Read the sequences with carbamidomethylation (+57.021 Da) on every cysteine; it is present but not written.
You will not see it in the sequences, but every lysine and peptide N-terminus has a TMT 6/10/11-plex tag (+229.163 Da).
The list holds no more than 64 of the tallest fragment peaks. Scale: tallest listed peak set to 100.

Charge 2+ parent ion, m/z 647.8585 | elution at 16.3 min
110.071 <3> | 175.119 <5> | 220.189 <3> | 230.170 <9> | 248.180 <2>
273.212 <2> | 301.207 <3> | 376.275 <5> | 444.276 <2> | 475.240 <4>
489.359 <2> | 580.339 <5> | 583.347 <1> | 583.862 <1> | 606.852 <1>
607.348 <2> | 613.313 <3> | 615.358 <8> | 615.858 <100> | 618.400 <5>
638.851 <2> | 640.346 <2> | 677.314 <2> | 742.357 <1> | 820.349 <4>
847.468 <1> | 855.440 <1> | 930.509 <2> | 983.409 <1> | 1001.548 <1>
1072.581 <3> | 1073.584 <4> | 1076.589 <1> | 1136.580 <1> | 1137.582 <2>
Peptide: AM[+15.9949]NDEIK, strong
Formula: C49[13C]8H97N11[15N]2O18S
Monoisotopic mass: 1293.7004 Da
Precursor mass error: +1.6 ppm
Matched intensity: 71%
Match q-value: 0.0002
Peak labels:
376.275: y(1) +K
489.359: y(2) +I
618.400: y(3) +E
847.468: y(5) +ND
301.207: b(1) +A
677.314: b(4) +M[+15.9949]ND
930.509: y(6)-CH4SO
613.313: b(4)-CH4SO
742.357: b(5)-CH4SO
855.440: b(6)-CH4SO
273.212: a(1)
615.858: prec-CH4SO++
638.851: prec-H2O++
230.170: tag ion

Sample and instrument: The origin of the sample is Oceanidesulfovibrio marinus. Experimental condition: run type: fraction series; strain: CS1; material: cells. Protease: trypsin. Fragment spectra were generated by HCD and measured on Q Exactive Plus.